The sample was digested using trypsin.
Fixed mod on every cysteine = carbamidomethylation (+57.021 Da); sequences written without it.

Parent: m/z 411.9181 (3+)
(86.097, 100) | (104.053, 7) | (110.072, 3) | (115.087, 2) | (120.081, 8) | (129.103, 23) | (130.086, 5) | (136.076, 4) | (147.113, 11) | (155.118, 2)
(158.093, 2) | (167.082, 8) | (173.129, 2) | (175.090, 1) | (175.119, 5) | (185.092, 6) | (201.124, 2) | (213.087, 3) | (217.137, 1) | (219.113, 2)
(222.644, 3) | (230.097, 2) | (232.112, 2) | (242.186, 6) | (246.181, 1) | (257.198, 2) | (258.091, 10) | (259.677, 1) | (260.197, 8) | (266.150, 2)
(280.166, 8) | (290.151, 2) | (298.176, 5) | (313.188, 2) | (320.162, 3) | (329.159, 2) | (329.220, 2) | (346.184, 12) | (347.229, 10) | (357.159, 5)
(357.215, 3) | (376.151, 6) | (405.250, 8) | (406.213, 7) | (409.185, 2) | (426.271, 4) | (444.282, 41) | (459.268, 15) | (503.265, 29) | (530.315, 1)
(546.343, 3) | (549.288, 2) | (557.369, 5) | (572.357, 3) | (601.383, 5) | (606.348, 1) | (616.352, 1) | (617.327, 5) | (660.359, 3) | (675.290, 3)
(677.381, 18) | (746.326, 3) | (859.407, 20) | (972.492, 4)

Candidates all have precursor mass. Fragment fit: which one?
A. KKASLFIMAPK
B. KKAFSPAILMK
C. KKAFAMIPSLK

C fits best. How many b and y ions match? 4 for A, 3 for B and 10 for C.

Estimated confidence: 0.99
Fragment ions: 147.113 -> y1, 260.197 -> y2, 347.229 -> y3, 444.282 -> y4, 222.644 -> y4++, 557.369 -> y5, 257.198 -> b2, 129.103 -> b2++, 546.343 -> b5, 677.381 -> b6, 130.086 -> y1-NH3, 329.220 -> y3-H2O, 426.271 -> y4-H2O, 660.359 -> b6-NH3, 167.082 -> internal PS-H2O, 173.129 -> internal SL-CO, 185.092 -> internal PS, 201.124 -> internal SL, 219.113 -> internal AF, 280.166 -> internal IPS-H2O, 290.151 -> internal AFA, 298.176 -> internal IPS, 86.097 -> immonium L/I, 104.053 -> immonium M, 120.081 -> immonium F
Likely also present: LKYPDLPCVK (3+), giving 242.186 -> b2, 246.181 -> y2, 405.250 -> b3, 406.213 -> y3, 503.265 -> y4, 616.352 -> y5, 617.327 -> b5